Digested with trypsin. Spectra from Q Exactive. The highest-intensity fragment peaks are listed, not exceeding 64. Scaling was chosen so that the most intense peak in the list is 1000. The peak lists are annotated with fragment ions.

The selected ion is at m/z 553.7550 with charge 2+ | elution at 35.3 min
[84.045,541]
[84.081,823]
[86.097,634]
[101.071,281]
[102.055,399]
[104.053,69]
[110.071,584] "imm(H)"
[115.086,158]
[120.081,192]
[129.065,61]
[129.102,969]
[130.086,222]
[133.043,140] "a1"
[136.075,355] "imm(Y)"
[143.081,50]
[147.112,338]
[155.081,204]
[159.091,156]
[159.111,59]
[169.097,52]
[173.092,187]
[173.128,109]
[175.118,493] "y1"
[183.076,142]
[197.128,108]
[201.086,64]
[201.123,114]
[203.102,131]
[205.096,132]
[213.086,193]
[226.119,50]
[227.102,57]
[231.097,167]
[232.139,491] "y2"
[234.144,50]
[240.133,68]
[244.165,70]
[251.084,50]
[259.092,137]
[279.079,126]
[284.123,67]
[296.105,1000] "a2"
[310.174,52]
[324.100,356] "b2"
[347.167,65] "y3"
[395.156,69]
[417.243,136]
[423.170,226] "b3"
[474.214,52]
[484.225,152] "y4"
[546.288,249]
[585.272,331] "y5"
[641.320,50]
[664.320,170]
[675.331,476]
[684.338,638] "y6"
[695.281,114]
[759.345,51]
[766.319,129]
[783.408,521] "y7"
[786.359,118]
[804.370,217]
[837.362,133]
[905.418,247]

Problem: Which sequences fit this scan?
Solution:
1. C(cam)YVVTHDGR (99%)

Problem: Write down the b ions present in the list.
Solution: b2 and b3.